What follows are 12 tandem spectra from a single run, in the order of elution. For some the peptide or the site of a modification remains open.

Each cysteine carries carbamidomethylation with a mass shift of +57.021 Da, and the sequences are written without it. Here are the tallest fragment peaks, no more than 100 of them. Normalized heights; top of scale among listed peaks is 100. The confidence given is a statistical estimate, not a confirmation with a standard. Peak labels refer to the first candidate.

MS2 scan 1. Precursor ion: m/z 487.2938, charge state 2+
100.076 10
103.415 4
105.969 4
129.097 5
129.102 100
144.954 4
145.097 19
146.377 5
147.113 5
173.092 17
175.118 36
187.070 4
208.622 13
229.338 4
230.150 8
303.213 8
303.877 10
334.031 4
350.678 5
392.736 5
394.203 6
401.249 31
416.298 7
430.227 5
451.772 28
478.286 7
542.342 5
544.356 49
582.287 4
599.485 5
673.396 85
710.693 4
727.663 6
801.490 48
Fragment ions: none made
Best match: unidentified

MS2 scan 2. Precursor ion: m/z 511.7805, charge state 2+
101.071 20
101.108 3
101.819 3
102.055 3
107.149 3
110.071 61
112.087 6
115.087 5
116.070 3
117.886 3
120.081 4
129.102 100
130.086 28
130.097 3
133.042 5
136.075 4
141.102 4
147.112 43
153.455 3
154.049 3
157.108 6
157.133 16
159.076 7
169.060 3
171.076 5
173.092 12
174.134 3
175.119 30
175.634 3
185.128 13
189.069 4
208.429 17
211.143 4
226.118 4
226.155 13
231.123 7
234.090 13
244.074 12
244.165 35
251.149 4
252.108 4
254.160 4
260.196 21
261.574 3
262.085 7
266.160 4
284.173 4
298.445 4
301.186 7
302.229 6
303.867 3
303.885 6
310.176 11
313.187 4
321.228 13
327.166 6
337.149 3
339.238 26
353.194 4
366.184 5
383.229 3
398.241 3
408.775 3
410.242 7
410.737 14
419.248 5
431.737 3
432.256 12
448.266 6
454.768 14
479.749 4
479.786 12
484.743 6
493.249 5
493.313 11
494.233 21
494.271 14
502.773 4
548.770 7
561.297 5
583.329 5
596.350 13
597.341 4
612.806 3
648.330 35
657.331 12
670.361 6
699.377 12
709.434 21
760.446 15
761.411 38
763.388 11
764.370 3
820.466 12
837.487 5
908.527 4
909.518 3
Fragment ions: none made
Best match: none found

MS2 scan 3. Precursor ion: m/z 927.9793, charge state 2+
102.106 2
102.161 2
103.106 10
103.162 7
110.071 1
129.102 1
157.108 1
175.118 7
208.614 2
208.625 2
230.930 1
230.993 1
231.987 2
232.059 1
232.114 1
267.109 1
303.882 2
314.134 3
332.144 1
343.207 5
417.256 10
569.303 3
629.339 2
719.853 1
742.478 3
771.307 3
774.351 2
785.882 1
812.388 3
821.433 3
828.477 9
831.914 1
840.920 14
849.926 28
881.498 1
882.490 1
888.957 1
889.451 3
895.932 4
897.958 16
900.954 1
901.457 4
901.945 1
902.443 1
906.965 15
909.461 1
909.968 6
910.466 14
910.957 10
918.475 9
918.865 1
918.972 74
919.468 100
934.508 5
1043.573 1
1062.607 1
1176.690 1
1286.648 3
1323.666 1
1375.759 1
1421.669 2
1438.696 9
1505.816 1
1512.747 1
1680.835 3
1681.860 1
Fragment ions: 175.118 y1 +R; 417.256 y3 +NK; 1043.573 y8; 1286.648 y10 +NE; 1512.747 y12 +PE; 343.207 b3 +VSR; 569.303 b5 +PE; 812.388 b7 +NE; 1323.666 b11; 1438.696 b12 +D; 719.853 b12²⁺; 1680.835 b14 +NK; 840.920 b14²⁺; 157.108 y1-H2O; 1421.669 b12-NH3; 831.914 b14-H2O²⁺; 918.972 parent-H2O²⁺; 919.468 parent-NH3²⁺
Best match: VSRPENEQLRNDNKR
ID confidence: 0.90
Elemental formula: C74H127N29O27
Precursor mass error: -0.8 ppm
From protein: Protein LSM14 homolog A (LSM14A, Q8ND56)

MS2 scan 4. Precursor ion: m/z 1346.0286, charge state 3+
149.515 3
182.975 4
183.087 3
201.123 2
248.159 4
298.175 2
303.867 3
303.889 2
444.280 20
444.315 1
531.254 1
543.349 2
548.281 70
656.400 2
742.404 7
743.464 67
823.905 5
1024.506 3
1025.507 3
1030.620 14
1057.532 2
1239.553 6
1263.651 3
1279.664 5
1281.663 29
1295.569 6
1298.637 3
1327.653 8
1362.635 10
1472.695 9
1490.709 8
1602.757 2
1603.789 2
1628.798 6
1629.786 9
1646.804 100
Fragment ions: none made
Best match: not identified

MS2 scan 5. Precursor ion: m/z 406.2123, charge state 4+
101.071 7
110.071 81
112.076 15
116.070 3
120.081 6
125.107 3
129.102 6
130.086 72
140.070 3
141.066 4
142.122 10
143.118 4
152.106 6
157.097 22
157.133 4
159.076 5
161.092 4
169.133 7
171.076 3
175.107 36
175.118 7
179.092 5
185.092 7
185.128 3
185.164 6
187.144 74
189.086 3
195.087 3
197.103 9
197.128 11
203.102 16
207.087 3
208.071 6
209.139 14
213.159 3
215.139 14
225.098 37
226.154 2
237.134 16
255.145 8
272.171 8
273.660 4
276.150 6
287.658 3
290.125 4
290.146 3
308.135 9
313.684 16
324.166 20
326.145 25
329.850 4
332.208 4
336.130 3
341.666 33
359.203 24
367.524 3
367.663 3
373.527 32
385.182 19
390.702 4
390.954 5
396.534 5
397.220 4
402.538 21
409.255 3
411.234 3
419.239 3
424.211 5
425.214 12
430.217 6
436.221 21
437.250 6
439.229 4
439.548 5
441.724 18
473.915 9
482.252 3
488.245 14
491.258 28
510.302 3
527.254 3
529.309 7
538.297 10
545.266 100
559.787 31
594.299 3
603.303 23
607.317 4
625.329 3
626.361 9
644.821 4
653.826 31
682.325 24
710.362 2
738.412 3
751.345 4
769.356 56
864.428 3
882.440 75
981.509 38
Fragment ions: 175.118 y1 +R; 272.171 y2 +P; 359.203 y3 +S; 488.245 y4 +E; 545.266 y5 +G; 682.325 y6 +H; 341.666 y6²⁺; 769.356 y7 +S; 385.182 y7²⁺; 882.440 y8 +L; 441.724 y8²⁺; 981.509 y9 +V; 491.258 y9²⁺; 559.787 y10²⁺ +H; 373.527 y10³⁺; 603.303 y11²⁺ +S; 402.538 y11³⁺; 653.826 y12²⁺ +T; 436.221 y12³⁺; 710.362 y13²⁺ +L; 473.915 y13³⁺; 203.102 b2 +TT; 255.145 y2-NH3; 527.254 y5-H2O; 751.345 y7-H2O; 864.428 y8-H2O; 482.252 y9-H2O²⁺; 594.299 y11-H2O²⁺; 644.821 y12-H2O²⁺; 185.092 b2-H2O; 175.107 a2; 161.092 int TS-CO; 171.076 int TS-H2O; 185.164 int VL-CO; 187.144 int TL-CO; 189.086 int TS; 195.087 int HG; 197.103 int SH-CO; 197.128 int TL-H2O; 207.087 int SH-H2O; 209.139 int HV-CO; 213.159 int VL; 215.139 int TL; 225.098 int SH; 237.134 int HV; 308.135 int TSH-H2O; 324.166 int SHV; 326.145 int TSH; 425.214 int TSHV; 437.250 int SHVL; 439.229 int LTSH; 110.071 immonium H
Best match: TTLTSHVLSHGESPR
ID confidence: 0.99
Elemental formula: C68H112N22O24
Precursor mass error: -1.2 ppm
From protein: Muscular LMNA-interacting protein (MLIP, Q5VWP3)

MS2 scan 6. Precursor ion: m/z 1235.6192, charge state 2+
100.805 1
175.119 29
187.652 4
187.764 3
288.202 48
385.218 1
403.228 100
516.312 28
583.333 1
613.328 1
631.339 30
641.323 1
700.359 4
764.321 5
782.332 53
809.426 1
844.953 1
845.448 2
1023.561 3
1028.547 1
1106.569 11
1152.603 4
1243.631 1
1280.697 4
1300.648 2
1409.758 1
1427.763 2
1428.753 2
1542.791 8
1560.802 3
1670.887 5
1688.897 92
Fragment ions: none made
Best match: no reliable match

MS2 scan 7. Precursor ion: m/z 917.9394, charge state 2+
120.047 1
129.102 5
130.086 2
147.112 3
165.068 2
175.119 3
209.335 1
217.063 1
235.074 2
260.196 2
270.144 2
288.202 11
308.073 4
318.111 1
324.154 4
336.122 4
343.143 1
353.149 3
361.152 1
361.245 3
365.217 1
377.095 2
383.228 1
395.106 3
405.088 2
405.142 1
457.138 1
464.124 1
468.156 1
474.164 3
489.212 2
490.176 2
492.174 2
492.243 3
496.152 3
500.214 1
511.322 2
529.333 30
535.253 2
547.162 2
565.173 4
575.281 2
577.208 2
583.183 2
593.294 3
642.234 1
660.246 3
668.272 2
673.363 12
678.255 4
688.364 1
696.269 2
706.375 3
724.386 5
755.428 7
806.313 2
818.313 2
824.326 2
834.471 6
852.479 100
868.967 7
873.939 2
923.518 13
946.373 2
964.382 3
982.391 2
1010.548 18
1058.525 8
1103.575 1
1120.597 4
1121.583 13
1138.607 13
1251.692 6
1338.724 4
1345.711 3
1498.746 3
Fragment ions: none made
Best match: no reliable match

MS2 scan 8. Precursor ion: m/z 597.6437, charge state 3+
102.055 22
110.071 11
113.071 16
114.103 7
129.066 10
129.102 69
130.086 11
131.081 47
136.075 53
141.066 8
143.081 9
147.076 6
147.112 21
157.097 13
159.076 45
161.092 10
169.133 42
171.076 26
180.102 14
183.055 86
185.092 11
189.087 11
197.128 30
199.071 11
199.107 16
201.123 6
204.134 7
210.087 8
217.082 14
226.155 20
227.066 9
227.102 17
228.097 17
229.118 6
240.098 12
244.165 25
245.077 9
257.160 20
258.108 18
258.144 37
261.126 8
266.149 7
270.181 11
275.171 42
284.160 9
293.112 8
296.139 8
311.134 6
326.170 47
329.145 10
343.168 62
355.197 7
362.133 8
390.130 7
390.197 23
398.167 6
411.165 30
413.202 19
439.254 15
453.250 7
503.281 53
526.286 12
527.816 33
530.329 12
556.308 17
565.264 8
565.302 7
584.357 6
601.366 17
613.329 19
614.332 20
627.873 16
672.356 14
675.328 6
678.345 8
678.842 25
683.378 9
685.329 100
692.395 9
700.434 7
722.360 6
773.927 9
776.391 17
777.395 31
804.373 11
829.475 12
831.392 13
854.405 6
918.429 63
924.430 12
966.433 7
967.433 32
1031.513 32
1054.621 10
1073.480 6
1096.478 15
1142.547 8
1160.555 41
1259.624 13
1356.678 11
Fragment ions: 147.112 y1 +K; 244.165 y2 +P; 530.329 y5 +SAK; 601.366 y6 +A; 700.434 y7 +V; 829.475 y8 +E; 1054.621 y10 +PK; 527.816 y10²⁺; 584.357 y11²⁺ +L; 627.873 y12²⁺ +S; 692.395 y13²⁺ +E; 773.927 y14²⁺ +Y; 245.077 b2 +ED; 129.102 y1-H2O; 130.086 y1-NH3; 226.155 y2-H2O; 227.066 b2-H2O; 390.130 b3-H2O; 1073.480 b9-H2O; 102.055 a1; 217.082 a2; 136.075 immonium Y
Best match: EDYESLPKEVASAKPK
ID confidence: 0.99
Elemental formula: C79H127N19O28
Precursor mass error: -0.3 ppm
From protein: Deoxynucleoside triphosphate triphosphohydrolase SAMHD1 (SAMHD1, Q9Y3Z3)

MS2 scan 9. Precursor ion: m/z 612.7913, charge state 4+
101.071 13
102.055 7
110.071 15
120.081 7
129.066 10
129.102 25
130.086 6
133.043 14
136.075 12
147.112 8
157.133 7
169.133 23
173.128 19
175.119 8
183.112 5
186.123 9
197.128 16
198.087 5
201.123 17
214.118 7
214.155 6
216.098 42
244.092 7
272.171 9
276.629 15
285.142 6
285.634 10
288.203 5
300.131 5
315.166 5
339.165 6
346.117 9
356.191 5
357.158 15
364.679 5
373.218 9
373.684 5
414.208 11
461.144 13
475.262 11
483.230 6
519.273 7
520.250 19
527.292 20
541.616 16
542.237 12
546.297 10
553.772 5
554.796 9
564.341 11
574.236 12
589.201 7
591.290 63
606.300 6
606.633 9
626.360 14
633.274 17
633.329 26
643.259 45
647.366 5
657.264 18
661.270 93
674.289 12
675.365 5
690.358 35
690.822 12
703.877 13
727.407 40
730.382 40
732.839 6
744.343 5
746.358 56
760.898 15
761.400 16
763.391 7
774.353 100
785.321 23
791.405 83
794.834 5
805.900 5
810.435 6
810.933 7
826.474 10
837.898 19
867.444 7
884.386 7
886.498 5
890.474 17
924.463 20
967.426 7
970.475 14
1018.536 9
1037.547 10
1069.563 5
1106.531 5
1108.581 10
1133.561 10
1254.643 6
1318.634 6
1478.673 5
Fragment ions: 175.119 y1 +R; 272.171 y2 +P; 373.218 y3 +T; 520.250 y4 +M[+15.9949]; 591.290 y5 +A; 690.358 y6 +V; 791.405 y7 +T; 890.474 y8 +V; 1018.536 y9 +Q; 1133.561 y10 +D; 1318.634 y12 +GQ; 1478.673 y13 +C; 837.898 y15²⁺ +PV; 414.208 b3 +RQE; 574.236 b4 +C; 661.270 b5 +S; 774.353 b6 +I; 970.475 b8 +PV; 356.191 y3-NH3; 527.292 y5-CH4SO; 626.360 y6-CH4SO; 727.407 y7-CH4SO; 826.474 y8-CH4SO; 1069.563 y10-CH4SO; 1254.643 y12-CH4SO; 805.900 y15-CH4SO²⁺; 643.259 b5-H2O; 633.274 a5; 746.358 a6; 346.117 int CGQ; 357.158 int PVC; 461.144 int CGQD; 542.237 int PVCGQ; 657.264 int PVCGQD; 101.071 immonium Q; 102.055 immonium E; 133.043 immonium C(cam)
Best match: RQECSIPVCGQDQVTVAM[+15.9949]TPR
ID confidence: 0.99
Elemental formula: C98H166N32O35S3
Precursor mass error: +0.2 ppm
From protein: Prothrombin (F2, P00734)

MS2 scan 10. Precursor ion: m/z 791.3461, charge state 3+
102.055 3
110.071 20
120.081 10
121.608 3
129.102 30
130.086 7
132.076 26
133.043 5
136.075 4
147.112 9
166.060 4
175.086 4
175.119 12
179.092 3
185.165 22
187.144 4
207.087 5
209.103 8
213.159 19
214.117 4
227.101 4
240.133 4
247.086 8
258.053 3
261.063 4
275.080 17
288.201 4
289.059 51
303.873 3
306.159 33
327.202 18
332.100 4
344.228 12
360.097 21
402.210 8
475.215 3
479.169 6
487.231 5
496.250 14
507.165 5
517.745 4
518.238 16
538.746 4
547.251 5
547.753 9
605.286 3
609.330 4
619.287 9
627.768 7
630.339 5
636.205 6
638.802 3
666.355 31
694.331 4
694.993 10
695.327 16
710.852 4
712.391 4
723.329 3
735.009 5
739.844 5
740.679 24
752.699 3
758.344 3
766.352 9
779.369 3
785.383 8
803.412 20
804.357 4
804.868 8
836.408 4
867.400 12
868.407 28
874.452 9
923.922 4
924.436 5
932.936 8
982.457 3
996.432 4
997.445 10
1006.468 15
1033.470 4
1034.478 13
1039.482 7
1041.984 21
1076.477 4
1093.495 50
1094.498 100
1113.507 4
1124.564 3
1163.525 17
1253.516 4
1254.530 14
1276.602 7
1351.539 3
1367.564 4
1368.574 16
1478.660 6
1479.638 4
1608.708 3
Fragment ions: none made
Best match: no reliable match
Some peaks fit a peptide that may have been co-isolated: LVNCPETFTPDMR, charge 2, m/z 790.37; its peaks: 175.119 y1; 213.159 b2; 306.159 y2; 327.202 b3; 487.231 b4; 518.238 y4; 619.287 y5; 766.352 y6; 867.400 y7; 1093.495 y9; 1367.564 y11

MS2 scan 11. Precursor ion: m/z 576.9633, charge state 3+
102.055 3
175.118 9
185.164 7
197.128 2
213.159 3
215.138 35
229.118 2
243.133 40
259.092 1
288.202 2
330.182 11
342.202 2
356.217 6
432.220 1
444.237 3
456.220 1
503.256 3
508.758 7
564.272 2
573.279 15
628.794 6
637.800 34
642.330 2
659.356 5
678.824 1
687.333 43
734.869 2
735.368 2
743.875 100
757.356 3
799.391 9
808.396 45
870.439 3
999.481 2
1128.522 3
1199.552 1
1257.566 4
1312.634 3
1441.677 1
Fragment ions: 175.118 y1 +R; 743.875 y12²⁺; 808.396 y13²⁺ +E; 243.133 b2 +LE; 1128.522 b9; 734.869 y12-H2O²⁺; 735.368 y12-NH3²⁺; 799.391 y13-H2O²⁺; 215.138 a2; 259.092 int EE; 102.055 immonium E
Best match: LEEEQEKNQLLAER
ID confidence: 0.65

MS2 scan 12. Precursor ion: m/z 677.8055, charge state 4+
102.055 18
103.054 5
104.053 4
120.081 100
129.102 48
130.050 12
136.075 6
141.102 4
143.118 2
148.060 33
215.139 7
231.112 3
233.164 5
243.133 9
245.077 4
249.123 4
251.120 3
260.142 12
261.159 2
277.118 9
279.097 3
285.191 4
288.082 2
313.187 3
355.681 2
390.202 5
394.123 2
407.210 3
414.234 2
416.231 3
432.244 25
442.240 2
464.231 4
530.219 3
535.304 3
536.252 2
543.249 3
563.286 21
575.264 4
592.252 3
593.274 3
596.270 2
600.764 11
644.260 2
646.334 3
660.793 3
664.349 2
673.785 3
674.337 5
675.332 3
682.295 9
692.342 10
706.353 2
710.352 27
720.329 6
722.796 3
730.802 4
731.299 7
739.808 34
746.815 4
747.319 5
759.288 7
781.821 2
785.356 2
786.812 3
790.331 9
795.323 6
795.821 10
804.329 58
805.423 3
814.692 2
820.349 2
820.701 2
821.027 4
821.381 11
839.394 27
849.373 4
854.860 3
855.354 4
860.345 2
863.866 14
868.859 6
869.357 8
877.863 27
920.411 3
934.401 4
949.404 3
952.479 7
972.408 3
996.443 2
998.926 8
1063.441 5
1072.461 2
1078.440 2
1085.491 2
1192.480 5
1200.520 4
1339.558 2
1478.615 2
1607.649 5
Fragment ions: none made
Best match: no reliable match

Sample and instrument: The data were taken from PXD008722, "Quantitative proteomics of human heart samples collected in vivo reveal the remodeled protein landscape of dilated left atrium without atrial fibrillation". The sample derives from Homo sapiens. Experimental condition: material: right atrium biopsy; clinical group: mitral valve regurgitation; fraction: 12. Enzyme used for proteolysis: trypsin. MS instrument: Q Exactive | fragmentation: HCD.